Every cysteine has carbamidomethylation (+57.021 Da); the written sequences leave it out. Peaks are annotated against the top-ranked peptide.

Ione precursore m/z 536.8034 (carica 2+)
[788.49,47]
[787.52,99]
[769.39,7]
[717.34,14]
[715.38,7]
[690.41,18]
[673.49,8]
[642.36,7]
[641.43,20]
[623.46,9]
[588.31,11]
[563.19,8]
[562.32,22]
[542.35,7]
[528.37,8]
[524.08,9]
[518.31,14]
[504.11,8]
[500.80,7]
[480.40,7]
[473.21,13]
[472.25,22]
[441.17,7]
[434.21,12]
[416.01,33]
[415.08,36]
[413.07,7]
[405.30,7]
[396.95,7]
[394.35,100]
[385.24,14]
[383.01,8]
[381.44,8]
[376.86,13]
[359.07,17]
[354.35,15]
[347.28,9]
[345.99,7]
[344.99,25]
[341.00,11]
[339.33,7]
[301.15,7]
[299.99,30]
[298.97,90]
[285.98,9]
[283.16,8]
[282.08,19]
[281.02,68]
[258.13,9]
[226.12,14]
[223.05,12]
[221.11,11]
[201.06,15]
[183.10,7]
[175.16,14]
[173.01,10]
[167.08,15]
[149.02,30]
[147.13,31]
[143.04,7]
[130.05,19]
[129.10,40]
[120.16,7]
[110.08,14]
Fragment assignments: 147.13 = y1, 347.28 = y3, 434.21 = y4, 562.32 = y5, 690.41 = y6, 787.52 = y7, 394.35 = y7^2, 173.01 = b2, 285.98 = b3, 383.01 = b4, 129.10 = y1-H2O, 673.49 = y6-NH3, 769.39 = y7-H2O, 258.13 = a3, 563.19 = y5 13C, 788.49 = y7 13C
Sequence: DGLPQKSTVK (prob. 0.99)
PTMs: none
Mass error: -0.2 ppm
Matched intensity: 36%
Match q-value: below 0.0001
Source protein: Synaptopodin-2 (Synpo2, Q91YE8)
Protein's organism: Mus musculus
Precursor neutral mass: 1071.592 Da

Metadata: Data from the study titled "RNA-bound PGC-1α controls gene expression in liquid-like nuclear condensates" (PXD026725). The sample originates from Mus musculus. Digestion: trypsin. The fragment scans are low resolution (about ±0.5 m/z).